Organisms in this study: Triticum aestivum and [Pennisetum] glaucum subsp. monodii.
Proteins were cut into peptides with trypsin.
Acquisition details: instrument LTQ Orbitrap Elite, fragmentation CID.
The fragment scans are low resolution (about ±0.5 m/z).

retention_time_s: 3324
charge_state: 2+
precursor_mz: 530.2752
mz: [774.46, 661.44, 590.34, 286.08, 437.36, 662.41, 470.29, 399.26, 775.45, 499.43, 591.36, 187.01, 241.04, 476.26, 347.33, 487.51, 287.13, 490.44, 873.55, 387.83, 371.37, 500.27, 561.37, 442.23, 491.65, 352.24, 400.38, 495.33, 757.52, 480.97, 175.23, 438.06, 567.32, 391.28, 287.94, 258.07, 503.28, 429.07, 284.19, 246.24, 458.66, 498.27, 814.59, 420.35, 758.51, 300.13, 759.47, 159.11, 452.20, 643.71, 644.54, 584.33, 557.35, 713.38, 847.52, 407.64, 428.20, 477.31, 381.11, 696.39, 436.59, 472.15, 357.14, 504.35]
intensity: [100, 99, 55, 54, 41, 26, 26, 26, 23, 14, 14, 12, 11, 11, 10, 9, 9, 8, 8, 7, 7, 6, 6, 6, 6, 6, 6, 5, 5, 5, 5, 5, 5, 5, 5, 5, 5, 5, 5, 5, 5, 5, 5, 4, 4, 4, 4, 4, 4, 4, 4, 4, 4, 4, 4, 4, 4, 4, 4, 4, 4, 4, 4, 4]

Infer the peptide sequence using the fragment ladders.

With m/z 530.2752 and charge 2+, the precursor has a neutral mass of 1058.536 Da.

y series, C-terminal residue first, counted from water plus a proton (19.018):
y1 175.23: +156.21 = R
y2 246.24: +71.01 = A
y3 347.33: +101.09 = T
y4 476.26: +128.93 = E
y5 590.34: +114.08 = N
y6 661.44: +71.10 = A
y7 774.46: +113.02 = L/I
y8 873.55: +99.09 = V
From the last y ion to the whole peptide (MH+): 185.99 = a gap that may be W, or A + D, or E + G, or S + V (this step gives no order)

b ladder, read from the N-terminal end, beginning with a proton (1.007):
b(n) 187.01: +186.00 = a gap that may be W, or A + D, or E + G, or S + V (this step gives no order)
b(n) 286.08: +99.07 = V
b(n) 399.26: +113.18 = L/I
b(n) 470.29: +71.03 = A
b(n) 584.33: +114.04 = N
b(n) 713.38: +129.05 = E
From the final b ion to the full peptide (MH+, water subtracted): 328.15 = a gap, not read here

Partial sequence: <186.00>VLANETAR. L is written for L/I.

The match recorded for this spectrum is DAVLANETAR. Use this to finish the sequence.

- DA: calculated 186.064, observed 186.00
The whole peptide comes to 1058.536 Da, against 1058.536 measured.

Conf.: high, 99%
Fragment matches: 175.23 is y(1), 246.24 is y(2), 347.33 is y(3), 476.26 is y(4), 590.34 is y(5), 661.44 is y(6), 774.46 is y(7), 873.55 is y(8), 437.36 is y(8)++, 187.01 is b(2), 286.08 is b(3), 399.26 is b(4), 470.29 is b(5), 584.33 is b(6), 713.38 is b(7), 757.52 is y(7)-NH3, 452.20 is b(5)-H2O, 567.32 is b(6)-NH3, 696.39 is b(7)-NH3, 159.11 is a(2), 400.38 is b(4) M+1, 477.31 is y(4) M+1, 591.36 is y(5) M+1, 662.41 is y(6) M+1, 775.45 is y(7) M+1